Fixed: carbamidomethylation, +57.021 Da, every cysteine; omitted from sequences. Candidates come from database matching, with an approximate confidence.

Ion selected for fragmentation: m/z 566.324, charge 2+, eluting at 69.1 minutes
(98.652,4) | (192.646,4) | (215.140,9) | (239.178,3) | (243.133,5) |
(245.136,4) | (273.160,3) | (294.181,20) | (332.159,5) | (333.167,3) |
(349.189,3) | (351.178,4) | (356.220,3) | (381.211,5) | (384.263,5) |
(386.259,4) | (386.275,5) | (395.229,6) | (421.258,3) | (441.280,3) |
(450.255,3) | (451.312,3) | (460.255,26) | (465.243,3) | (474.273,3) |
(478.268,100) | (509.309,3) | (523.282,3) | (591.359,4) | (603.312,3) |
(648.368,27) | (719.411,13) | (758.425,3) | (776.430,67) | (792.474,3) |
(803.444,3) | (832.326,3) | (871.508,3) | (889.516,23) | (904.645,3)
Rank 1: ELLGAGIPSFK
Confidence: firm, 99%
Elemental formula: C53H86N12O15
Calculated mass: 1130.6336 Da
Matched intensity: 81%
Bond coverage: 8 of 10
From protein: Vitellogenin 3, phosvitinless (vtg3, A0A8D0AVN1)
Position in protein: 689-699
Residues whose order the peaks leave open: E1-L2, F10-K11
Fragment ions: 215.140: a2+; 243.133: b2+; 294.181: y2+; 332.159: int. PSF; 356.220: b3+; 381.211: y3+; 395.229: b4-H2O+; 460.255: y4-H2O+; 478.268: y4+; 523.282: b6-H2O+; 591.359: y5+; 648.368: y6+; 719.411: y7+; 758.425: y8-H2O+; 776.430: y8+; 871.508: y9-H2O+; 889.516: y9+

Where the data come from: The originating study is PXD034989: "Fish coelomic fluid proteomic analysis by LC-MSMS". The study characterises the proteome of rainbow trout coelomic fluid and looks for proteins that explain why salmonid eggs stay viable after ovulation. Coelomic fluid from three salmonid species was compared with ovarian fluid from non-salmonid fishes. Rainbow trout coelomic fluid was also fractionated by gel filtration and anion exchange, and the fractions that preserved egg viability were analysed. The digesting enzyme was trypsin. MS instrument: timsTOF Pro.